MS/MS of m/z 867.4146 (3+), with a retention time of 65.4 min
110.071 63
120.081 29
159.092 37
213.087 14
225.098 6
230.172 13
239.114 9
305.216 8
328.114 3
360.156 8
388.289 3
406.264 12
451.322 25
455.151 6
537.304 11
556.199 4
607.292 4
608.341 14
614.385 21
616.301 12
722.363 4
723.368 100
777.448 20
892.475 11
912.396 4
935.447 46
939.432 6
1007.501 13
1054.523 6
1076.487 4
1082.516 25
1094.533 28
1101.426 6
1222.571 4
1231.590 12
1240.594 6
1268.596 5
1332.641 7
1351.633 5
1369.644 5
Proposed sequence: (tmtpro)-TMADPDFWTHSDDYYK(tmtpro) - almost certain, 99%
Molecular formula: C106[13C]14H168N22[15N]4O36S; Cleavages seen: 14 of 15; Protein: E3 ubiquitin-protein ligase Praja-1 (PJA1, Q8NG27); Residues: 344-359; Taxon: Homo sapiens; Neutral mass: 2599.222 Da; Order not shown by the fragments: P5-D6
Fragment annotation: imm(H) at 110.071, imm(F) at 120.081, imm(W) at 159.092, internal DP at 213.087, internal HS at 225.098, internal TH at 239.114, intact tag at 305.216, internal DPD at 328.114, internal PDF at 360.156, b1 at 406.264, y1 at 451.322, internal HSDD at 455.151, b2 at 537.304, y7-H2O^2 at 607.292, b3 at 608.341, y2 at 614.385, y7^2 at 616.301, b4 at 723.368, y3 at 777.448, y4 at 892.475, b13^2 at 912.396, b6 at 935.447, y12^2 at 939.432, y5 at 1007.501, a7 at 1054.523, b7 at 1082.516, y6 at 1094.533, y7 at 1231.590, a8 at 1240.594, b8 at 1268.596, y8 at 1332.641, b9-H2O at 1351.633, b9 at 1369.644

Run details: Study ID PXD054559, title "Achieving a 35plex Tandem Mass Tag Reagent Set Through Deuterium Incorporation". Species: Homo sapiens. The sample: material: cells. Peptides were generated by digestion with trypsin. The experiment used HCD for fragmentation.